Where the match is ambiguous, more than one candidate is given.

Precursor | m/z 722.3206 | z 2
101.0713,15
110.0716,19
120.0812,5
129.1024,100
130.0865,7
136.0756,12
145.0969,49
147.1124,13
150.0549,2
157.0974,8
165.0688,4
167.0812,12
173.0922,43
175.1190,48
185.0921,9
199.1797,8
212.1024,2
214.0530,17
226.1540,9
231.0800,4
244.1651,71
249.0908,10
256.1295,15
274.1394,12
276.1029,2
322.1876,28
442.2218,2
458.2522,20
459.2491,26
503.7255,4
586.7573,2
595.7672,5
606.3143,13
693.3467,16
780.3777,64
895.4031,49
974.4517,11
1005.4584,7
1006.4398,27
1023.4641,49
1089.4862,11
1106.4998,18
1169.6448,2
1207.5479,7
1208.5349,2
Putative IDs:
* TATM(+15.99)QDSSFHFR (0.99)
Modifications: oxidation on M4
Calculated monoisotopic mass: 1442.6249 Da
Error: +1.2 ppm
Share of listed intensity explained: 62%
Bonds covered: 10 of 11
Neutral mass: 1442.627 Da
Fragment assignments: imm. Q 101.0713, imm. H 110.0716, imm. F 120.0812, a2 145.0969, b2 173.0922, y1 175.1190, internal-TM(+15.99)-H2O 231.0800, internal-TM(+15.99) 249.0908, b3-H2O 256.1295, b3 274.1394, internal-M(+15.99)Q 276.1029, y2 322.1876, y3-NH3 442.2218, y3 459.2491, y8-NH3++ 503.7255, y4 606.3143, y5 693.3467, y6 780.3777, y7 895.4031, y8-H2O 1005.4584, y8-NH3 1006.4398, y8 1023.4641, y9-CH4SO 1106.4998, y10-CH4SO 1207.5479

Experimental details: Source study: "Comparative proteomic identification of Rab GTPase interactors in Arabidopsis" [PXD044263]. The biological material was derived from Arabidopsis thaliana. Experimental condition: strain: Col-0; material: roots; treatment: naphthyl acetic acid; dose: 5 µM; time: 3 days after treatment (17 days growth); medium: 0.3x Murashige and Skoog, 1% sucrose, liquid; extract: anti-GFP co-immunoprecipitation of crosslinked microsomes. Cleaved with trypsin. Measurements were performed with Q Exactive as the instrument.